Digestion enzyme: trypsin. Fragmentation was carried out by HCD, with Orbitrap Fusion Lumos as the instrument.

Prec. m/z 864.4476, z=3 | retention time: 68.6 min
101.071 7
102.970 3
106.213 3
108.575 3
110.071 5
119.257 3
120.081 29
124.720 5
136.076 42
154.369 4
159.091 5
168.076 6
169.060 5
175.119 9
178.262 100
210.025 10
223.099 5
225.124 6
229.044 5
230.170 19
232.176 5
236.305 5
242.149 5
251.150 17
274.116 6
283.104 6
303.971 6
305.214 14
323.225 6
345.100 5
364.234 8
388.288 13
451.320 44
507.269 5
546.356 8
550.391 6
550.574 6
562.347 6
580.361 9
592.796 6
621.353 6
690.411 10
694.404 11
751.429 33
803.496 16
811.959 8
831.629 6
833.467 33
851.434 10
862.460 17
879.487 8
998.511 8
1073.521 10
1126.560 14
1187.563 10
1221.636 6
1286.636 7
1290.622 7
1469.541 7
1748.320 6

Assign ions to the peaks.
Q immonium at 101.07, H immonium at 110.07, F immonium at 120.08, Y immonium at 136.08, b2 at 251.15, cleaved tag at 305.21, b3 at 364.23, y1 at 451.32, int HLQQ at 507.27, y2-18 at 562.35, y2 at 580.36, y3 at 694.40, y4 at 751.43, b8 at 851.43, y5-17 at 862.46, y5 at 879.49, b9 at 998.51, b10 at 1126.56

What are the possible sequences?
LHLQQSGSFQYYFLQGNEK[+304.2071], high, 99%

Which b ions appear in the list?
b2, b3, b8, b9 and b10.

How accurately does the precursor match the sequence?
The error is +2.7 ppm, given a calculated m/z of 864.4453.

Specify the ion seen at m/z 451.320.
It is y1 at m/z 451.320: the last residue (K), charge 1+.